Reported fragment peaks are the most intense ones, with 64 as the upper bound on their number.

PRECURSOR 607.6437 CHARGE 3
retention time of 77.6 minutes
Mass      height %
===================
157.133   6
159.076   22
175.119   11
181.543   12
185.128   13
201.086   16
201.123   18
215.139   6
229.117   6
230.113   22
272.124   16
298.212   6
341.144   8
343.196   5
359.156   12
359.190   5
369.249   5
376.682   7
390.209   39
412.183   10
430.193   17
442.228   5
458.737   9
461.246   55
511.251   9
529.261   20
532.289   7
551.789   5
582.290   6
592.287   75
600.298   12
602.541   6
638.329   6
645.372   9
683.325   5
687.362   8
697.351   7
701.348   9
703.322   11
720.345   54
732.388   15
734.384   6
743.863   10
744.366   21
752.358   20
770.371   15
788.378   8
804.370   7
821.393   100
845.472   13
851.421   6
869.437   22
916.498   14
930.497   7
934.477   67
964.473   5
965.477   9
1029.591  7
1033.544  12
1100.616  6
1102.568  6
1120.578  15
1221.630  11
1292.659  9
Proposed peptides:
- SAAEAVATSVLTQMASQR	99%
Chemical formula: C74H129N23O28S | Calculated mass: 1819.9098 Da | Mass error: -0.3 ppm | Bonds covered: 15 of 17 | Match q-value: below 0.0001 | Organism: Homo sapiens | Precursor neutral mass: 1819.909 Da | Residues the ladder does not order: S1-A2, S16-Q17
What each peak is: 821.393 (y(7)); 592.287 (y(5)); 934.477 (y(8)); 461.246 (y(4)); 720.345 (y(6)); 390.209 (y(3)); 230.113 (b(3)); 159.076 (b(2)); 869.437 (b(10)-18); 529.261 (b(6)); 430.193 (b(5)); 201.086 (internal AE); 272.124 (internal AAE); 1120.578 (y(10)); 770.371 (b(9)-18); 1033.544 (y(9)); 359.156 (b(4)); 600.298 (b(7)); 703.322 (y(6)-17); 175.119 (y(1)); 1221.630 (y(11)); 412.183 (b(5)-18); 511.251 (b(6)-18); 458.737 (y(8)-18^2); 701.348 (b(8)); 1292.659 (y(12)); 687.362 (y(13)-18^2); 341.144 (b(4)-18); 788.378 (b(9)); 804.370 (y(7)-17); 1102.568 (y(10)-18); 215.139 (internal LT); 582.290 (b(7)-18); 551.789 (y(10)-18^2); 359.190 (internal VATS); 343.196 (internal LTQ)

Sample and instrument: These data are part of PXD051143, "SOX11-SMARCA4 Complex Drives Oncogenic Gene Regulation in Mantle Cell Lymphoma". Sample from Homo sapiens. Recorded for this sample: strain: JVM2; material: nuclear protein extract; genotype: BioID2-SOX11 fusion; treatment: doxycycline 0.1 ug/mL and biotin 50 uM; time: 24 h; extract: streptavidin pull-down of biotinylated proteins. Digestion protease: trypsin. Acquisition: HCD on Orbitrap Fusion Lumos.